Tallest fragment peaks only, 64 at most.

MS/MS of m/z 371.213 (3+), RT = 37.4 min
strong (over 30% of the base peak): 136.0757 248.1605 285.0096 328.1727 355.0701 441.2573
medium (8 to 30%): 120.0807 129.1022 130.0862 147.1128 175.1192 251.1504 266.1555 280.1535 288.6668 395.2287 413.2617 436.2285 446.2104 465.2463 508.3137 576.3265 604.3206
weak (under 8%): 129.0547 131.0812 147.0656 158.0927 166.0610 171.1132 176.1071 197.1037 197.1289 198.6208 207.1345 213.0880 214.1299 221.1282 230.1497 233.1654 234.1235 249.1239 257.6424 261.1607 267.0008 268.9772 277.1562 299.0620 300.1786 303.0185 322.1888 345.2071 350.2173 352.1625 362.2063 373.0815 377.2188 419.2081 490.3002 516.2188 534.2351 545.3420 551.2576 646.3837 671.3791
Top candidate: GRNLYLFTK
Chance of being right: 99%
Modified residues: none
Molecular formula: C52H82N14O13
Share of listed intensity explained: 53%
Cleavages seen: 7 of 8
Source protein: Apolipoprotein M (A0A8P4KDX2)
Residues: 131-139
Measured neutral mass: 1110.617 Da
Assigned peaks: {"imm(Y)": 136.0757, "b_4": 441.2573, "y_2": 248.1605, "b_3": 328.1727, "y_3": 395.2287, "y_1": 147.1128, "y_1-H2O": 129.1022, "y_4": 508.3137, "b_5": 604.3206, "a_4": 413.2617, "imm(F)": 120.0807, "y_1-NH3": 130.0862, "a_5": 576.3265, "y_2-H2O": 230.1497, "internal-LF-CO": 233.1654, "internal-LF": 261.1607, "y_5": 671.3791, "internal-FT-CO": 221.1282, "b_2": 214.1299, "internal-FT": 249.1239, "a_3": 300.1786, "y_3-H2O": 377.2188, "b_2-NH3": 197.1037, "internal-LY": 277.1562, "y_4-H2O": 490.3002, "internal-LFT": 362.2063}

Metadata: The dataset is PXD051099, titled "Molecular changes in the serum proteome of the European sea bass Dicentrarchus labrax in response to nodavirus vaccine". Derived from Dicentrarchus labrax. Sample conditions: material: blood serum. Enzyme used for proteolysis: trypsin. Acquisition instrument: Orbitrap Exploris 480.